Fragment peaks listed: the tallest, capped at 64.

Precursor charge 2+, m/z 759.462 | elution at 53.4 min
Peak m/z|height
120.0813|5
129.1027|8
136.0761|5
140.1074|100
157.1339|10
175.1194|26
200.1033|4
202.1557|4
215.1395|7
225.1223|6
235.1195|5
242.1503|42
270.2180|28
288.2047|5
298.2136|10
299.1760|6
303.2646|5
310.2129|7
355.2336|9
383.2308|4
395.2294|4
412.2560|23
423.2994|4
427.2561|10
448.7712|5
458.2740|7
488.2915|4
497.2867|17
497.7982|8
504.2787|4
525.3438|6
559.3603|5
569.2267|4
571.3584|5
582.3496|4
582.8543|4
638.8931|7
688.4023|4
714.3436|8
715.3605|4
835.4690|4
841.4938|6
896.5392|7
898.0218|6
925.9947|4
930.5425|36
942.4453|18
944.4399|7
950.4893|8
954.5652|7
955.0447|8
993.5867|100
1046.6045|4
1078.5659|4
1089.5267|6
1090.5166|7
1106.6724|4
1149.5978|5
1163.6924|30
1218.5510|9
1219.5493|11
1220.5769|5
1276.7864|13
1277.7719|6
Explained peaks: 175.1194 (y1 +R), 559.3603 (y4 +K[Propionyl]LS), 896.5392 (y7 +HSI), 448.7712 (y7^2+), 993.5867 (y8 +P), 1106.6724 (y9 +L), 1163.6924 (y10 +G), 582.3496 (y10^2+), 1276.7864 (y11 +I), 638.8931 (y11^2+), 242.1503 (b2 +GK[Propionyl]), 355.2336 (b3 +I), 412.2560 (b4 +G), 525.3438 (b5 +L), 488.2915 (y8-H2O^2+), 225.1223 (b2-NH3), 395.2294 (b4-NH3), 235.1195 (int(PH)), 270.2180 (int(K[Propionyl]I-CO)), 298.2136 (int(K[Propionyl]I)), 582.8543 (y10^2+ iso1)
Suggested sequence: GK[Propionyl]IGLPHSIK[Propionyl]LSR (prob. 0.85)
Molecular formula: C69H120N20O18; Intensity explained: 46%; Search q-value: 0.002; Protein: RNA-binding protein 39 (RBM39, Q14498); Protein positions: 110-122; Organism: Homo sapiens; Order not shown by the fragments: G1-K2, H7-I9, K10-S12

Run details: Species sampled: Homo sapiens. Recorded for this sample: strain: U2OS; material: cells (histone gel bands from total extract). The protease used was trypsin. Fragmentation by HCD; spectra measured on Q Exactive HF.